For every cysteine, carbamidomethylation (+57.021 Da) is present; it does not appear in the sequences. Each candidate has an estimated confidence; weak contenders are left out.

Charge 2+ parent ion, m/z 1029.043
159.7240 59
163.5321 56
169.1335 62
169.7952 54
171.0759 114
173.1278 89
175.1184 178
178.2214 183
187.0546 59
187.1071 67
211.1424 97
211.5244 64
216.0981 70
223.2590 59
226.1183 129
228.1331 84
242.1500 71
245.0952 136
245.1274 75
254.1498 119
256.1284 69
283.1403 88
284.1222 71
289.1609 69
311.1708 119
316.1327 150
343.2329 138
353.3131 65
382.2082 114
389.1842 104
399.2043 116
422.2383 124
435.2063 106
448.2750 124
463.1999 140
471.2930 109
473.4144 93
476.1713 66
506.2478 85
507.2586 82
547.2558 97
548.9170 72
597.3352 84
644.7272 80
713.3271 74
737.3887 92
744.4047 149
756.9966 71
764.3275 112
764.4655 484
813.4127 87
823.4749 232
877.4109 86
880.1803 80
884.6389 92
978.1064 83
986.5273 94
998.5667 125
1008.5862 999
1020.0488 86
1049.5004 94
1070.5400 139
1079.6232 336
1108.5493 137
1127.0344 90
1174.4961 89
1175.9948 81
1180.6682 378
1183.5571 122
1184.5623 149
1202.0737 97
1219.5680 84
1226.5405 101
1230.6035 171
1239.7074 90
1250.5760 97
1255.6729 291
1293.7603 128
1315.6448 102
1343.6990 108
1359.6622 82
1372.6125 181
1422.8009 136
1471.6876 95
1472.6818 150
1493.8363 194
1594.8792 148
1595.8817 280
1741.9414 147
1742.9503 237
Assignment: M[+15.9949]PAFTAELTAPFPPVGAPVK (50%); else MP[+15.9949]AFTAELTAPFPPVGAPVK (45%)
Protein: Collagen alpha-1(VIII) chain (COL8A1, P27658) | Location: 615-634
Peak labels, taking the likeliest candidate:
* 226.1183 = internal-GAP
* 228.1331 = internal-VGA
* 245.0952 = b2
* 254.1498 = internal-PVG
* 316.1327 = b3
* 343.2329 = y3
* 399.2043 = b4-64
* 422.2383 = internal-PPVGA
* 435.2063 = a4
* 463.1999 = b4
* 471.2930 = y5
* 764.3275 = b7
* 764.4655 = y8
* 813.4127 = b8-64
* 877.4109 = b8
* 1008.5862 = y10
* 1049.5004 = b10
* 1079.6232 = y11
* 1180.6682 = y12
* 1293.7603 = y13
* 1422.8009 = y14
* 1493.8363 = y15
* 1594.8792 = y16
* 1595.8817 = y16 13C
* 1741.9414 = y17
* 1742.9503 = y17 13C

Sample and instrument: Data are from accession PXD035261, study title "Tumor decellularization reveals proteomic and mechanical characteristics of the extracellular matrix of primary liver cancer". Organism of origin: Homo sapiens. Enzyme: trypsin. Spectra from Orbitrap Fusion Lumos, fragmentation method HCD.